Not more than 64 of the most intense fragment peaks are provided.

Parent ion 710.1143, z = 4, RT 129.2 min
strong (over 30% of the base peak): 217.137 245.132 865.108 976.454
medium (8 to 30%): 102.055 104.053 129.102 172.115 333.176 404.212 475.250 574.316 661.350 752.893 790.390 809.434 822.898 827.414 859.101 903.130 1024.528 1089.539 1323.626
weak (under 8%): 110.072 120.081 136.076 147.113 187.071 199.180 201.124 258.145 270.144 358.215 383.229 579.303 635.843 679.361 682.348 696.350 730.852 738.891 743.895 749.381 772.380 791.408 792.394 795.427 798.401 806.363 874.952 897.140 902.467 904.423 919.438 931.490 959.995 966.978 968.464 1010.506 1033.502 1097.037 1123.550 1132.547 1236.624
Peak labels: 147.113 -> y1, 333.176 -> y3, 404.212 -> y4, 475.250 -> y5, 574.316 -> y6, 661.350 -> y7, 790.390 -> y8, 919.438 -> y9, 976.454 -> y10, 1089.539 -> y11, 1323.626 -> y13, 730.852 -> y14++, 822.898 -> y16++, 904.423 -> y17++, 968.464 -> y18++, 1097.037 -> y20++, 798.401 -> y22+++, 827.414 -> y23+++, 865.108 -> y24+++, 245.132 -> b2, 358.215 -> b3, 874.952 -> b15++, 931.490 -> b16++, 959.995 -> b17++, 1024.528 -> b18++, 129.102 -> y1-H2O, 258.145 -> y2-H2O, 772.380 -> y8-H2O, 749.381 -> b13-NH3++, 1123.550 -> b20-H2O++, 217.137 -> a2, 187.071 -> int(GE), 201.124 -> int(IS), 102.055 -> Imm-E, 104.053 -> Imm-M, 110.072 -> Imm-H, 120.081 -> Imm-F, 136.076 -> Imm-Y
Possible peptides:
* MLISSIKEKYPSHSFIGEESVAAGEK (0.99)
Molecular formula: C126H201N31O41S | Monoisotopic mass: 2836.4317 Da | Share of listed intensity explained: 75%

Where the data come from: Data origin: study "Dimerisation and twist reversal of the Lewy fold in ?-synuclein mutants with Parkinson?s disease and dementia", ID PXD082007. In terms of species, the sample is from Homo sapiens. Sample conditions: material: brain; extract: sarkosyl-insoluble fraction; method: label-free LC-MS/MS, Q Exactive Plus. The protein sample was treated with trypsin for digestion. The experiment used HCD for fragmentation.